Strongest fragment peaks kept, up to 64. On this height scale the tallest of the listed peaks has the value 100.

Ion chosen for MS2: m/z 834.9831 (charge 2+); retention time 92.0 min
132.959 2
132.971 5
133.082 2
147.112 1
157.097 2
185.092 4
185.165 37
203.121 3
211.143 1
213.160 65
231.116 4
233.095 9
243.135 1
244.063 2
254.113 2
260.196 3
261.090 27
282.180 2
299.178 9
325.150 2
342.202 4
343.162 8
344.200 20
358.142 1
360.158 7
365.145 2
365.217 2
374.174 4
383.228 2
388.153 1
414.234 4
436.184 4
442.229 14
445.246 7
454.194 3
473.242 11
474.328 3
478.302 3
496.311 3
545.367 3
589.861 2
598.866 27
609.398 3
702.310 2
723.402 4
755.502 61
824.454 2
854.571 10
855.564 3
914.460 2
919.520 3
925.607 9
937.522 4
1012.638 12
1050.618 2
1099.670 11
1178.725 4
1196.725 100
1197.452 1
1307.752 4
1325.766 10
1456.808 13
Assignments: 147.112: y1, 157.097: internal PS-CO, 185.092: internal PS, 185.165: a2, 203.121: internal VM-CO, 211.143: internal PL, 213.160: b2, 231.116: internal VM, 233.095: internal ME-CO, 260.196: y2, 261.090: internal ME, 282.180: internal PLA, 343.162: internal PSSA, 344.200: b3, 358.142: internal MEP, 360.158: internal VME, 383.228: internal PLAT, 442.229: internal PSSAV, 445.246: a4, 473.242: b4, 474.328: y4, 496.311: internal PLATI, 545.367: y5, 589.861: y12-H2O++, 598.866: y12++, 609.398: internal PLATIL, 755.502: y7, 854.571: y8, 914.460: b9, 925.607: y9, 1012.638: y10, 1099.670: y11, 1196.725: y12, 1307.752: y13-H2O, 1325.766: y13, 1456.808: y14
Sequence: IVMEPSSAVPLATILK
Probability correct: 0.99
Chemical formula: C76H133N17O22S
Precursor error: -0.9 ppm
Intensity explained: 86%
Bonds covered: 12 of 15
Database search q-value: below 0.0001
Source protein: beta-hydroxyaspartate dehydratase (bhcB, A1B8Z2)
Position in protein: 273-288
Taxon: Paracoccus denitrificans
Neutral mass: 1667.952 Da

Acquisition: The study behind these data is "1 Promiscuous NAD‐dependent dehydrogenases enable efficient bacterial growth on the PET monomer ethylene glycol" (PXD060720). Species: Paracoccus denitrificans SD1. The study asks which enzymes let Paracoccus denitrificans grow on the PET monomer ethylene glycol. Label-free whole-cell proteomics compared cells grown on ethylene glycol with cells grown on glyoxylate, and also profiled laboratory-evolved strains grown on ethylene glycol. The sample: material: cells. Peptides were produced with trypsin as the protease. Instrument and fragmentation method: Orbitrap Exploris 480, HCD.